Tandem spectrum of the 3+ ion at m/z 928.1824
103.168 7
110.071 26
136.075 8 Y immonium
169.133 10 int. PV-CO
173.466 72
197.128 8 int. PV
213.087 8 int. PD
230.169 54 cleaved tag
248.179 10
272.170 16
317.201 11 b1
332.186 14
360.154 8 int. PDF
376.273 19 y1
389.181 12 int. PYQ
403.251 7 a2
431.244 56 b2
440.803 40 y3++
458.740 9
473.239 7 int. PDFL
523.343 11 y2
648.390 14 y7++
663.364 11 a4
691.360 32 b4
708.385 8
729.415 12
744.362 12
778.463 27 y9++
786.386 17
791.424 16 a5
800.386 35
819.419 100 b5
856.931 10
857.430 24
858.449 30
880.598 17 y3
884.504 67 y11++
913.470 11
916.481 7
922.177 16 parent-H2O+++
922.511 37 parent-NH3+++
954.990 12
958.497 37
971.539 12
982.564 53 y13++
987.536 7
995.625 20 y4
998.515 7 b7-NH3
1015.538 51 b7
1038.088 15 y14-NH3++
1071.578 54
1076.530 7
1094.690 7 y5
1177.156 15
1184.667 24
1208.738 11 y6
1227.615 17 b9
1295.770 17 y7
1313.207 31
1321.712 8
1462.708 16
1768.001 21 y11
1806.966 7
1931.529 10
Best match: [+229.1629]-SNPYQPVPDFLSNVDK[+229.1629]FK[+229.1629]
Certainty: 99%
Mods: a TMT 6/10/11-plex tag on the N-terminus, a TMT 6/10/11-plex tag on K16 and a TMT 6/10/11-plex tag on K18; Calculated monoisotopic mass: 2781.5310 Da; Share of listed intensity explained: 59%; Backbone bonds with an ion: 13 of 17; Species: Chaetomium thermophilum; Order not shown by the fragments: P3-Y4, P6-V7, P8-D9, F10-L11

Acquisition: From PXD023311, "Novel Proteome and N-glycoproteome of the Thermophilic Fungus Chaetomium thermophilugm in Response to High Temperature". Sample source (organism): Thermochaetoides thermophila. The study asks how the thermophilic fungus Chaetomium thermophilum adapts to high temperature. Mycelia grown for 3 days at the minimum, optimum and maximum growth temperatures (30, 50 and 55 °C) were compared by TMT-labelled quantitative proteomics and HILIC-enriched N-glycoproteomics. Recorded for this sample: strain: CGMCC 3.17990; material: mycelium; medium: CCM medium; time: 3 days growth; temperature: 30, 50 and 55 °C mixed in one TMT set; fraction: 16. Digestion protease: trypsin. Spectra were recorded on Q Exactive Plus using HCD fragmentation.